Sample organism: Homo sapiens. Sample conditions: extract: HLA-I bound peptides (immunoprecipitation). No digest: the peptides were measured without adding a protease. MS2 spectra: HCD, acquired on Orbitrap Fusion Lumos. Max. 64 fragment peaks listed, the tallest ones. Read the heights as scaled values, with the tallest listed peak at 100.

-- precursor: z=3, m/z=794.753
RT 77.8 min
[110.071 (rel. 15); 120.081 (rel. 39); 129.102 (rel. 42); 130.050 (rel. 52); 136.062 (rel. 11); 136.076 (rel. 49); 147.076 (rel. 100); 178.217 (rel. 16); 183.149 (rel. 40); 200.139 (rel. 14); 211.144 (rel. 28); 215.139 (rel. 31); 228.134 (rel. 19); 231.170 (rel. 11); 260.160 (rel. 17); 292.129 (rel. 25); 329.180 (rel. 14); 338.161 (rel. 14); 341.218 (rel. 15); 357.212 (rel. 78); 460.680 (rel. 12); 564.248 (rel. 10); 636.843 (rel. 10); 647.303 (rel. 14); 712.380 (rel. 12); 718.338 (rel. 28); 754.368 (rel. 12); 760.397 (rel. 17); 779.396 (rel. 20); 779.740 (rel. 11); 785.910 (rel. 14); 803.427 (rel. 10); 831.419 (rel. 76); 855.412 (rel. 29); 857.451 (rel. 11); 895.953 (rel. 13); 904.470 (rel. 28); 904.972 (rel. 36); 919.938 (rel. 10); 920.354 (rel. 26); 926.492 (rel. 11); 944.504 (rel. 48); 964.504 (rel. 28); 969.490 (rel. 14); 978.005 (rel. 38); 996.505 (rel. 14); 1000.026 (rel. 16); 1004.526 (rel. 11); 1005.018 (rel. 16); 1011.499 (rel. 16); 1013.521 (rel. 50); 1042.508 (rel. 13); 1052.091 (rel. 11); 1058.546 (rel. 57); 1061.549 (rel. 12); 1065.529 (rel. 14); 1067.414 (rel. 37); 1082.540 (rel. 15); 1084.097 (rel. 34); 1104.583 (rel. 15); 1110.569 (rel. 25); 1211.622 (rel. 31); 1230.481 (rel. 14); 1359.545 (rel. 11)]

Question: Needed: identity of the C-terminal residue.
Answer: Q = glutamine.

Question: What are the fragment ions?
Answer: {"y1 +Q": 147.076, "y2 +L": 260.160, "y3 +P": 357.212, "y6 +HFA": 712.380, "y10": 1110.569, "y11 +T": 1211.622, "b6": 647.303, "b7 +A": 718.338, "b8 +L": 831.419, "b9 +L": 944.504, "b10 +N": 1058.546, "b12^2 +IT": 636.843, "b15^2 +NNG": 779.396, "b17^2 +IH": 904.470, "b18^2 +F": 978.005, "b19^2 +A": 1013.521, "y1-17": 130.050, "b9-18": 926.492, "b17-17^2": 895.953, "b18-17^2": 969.490, "b19-18^2": 1004.526, "b19-17^2": 1005.018, "a8": 803.427, "int PL-28": 183.149, "int LN-28": 200.139, "int PL": 211.144, "int IT": 215.139, "int LN": 228.134, "int NIT": 329.180, "int LLN": 341.218, "immonium H": 110.071, "immonium F": 120.081, "b17^2 13C": 904.972}

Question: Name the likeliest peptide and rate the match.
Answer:
1) KSSQSEALLNITNNGIHFAPLQ (99%)

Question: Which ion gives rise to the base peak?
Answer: Peak m/z 147.076 -> y1: the last residue (Q), charge 1+.

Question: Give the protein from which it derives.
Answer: Short/branched chain specific acyl-CoA dehydrogenase, mitochondrial (ACADSB, P45954), residues 34 to 55.

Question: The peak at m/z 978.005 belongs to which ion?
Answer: m/z 978.005 is b18^2: the first 18 residues (KSSQSEALLNITNNGIHF), charge 2+.

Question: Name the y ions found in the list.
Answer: y1, y2, y3, y6, y10 and y11.